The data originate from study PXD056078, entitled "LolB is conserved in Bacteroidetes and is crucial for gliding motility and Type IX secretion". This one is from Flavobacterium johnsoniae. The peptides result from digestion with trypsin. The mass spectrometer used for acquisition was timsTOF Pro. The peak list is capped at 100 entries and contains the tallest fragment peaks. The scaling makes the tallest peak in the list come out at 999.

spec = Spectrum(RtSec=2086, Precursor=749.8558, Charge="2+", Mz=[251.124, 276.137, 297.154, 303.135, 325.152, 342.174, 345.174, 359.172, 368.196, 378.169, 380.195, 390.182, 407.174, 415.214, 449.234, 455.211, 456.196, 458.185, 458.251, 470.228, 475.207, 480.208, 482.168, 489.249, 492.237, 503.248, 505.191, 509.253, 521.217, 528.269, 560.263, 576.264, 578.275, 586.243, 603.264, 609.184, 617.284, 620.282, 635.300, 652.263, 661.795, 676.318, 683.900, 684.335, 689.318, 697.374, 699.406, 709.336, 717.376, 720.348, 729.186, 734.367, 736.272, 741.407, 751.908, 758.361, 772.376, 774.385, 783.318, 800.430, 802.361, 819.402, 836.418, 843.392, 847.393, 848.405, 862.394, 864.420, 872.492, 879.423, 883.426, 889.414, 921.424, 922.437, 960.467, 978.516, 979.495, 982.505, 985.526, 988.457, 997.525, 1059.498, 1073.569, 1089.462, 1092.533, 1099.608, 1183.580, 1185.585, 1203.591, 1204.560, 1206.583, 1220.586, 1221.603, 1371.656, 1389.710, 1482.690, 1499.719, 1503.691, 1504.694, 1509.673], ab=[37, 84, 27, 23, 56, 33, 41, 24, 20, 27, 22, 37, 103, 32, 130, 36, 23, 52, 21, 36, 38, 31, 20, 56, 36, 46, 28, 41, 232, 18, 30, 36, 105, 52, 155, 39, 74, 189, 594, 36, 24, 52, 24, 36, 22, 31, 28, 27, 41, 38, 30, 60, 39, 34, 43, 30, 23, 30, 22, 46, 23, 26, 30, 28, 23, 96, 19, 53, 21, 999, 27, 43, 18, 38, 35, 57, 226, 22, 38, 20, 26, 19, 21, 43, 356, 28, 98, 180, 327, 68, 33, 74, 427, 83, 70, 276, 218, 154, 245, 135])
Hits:
* MFQNVMLGETNSK (prob. 0.99)
Cleavages seen: 8 of 12
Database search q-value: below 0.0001
Species: Flavobacterium johnsoniae
Marked peaks: 879.423: y8 | 635.300: y6 | 1092.533: y10 | 521.217: b4 | 620.282: b5 | 603.264: b5-NH3 | 449.234: y4 | 578.275: y5 | 407.174: b3 | 617.284: y6-H2O | 1220.586: y11 | 864.420: b7 | 251.124: a2 | 684.335: y12(2+) | 960.467: y9-H2O | 342.174: int(QNV) | 560.263: y5-H2O | 836.418: a7 | 847.393: b7-NH3 | 862.394: y8-NH3 | 921.424: b8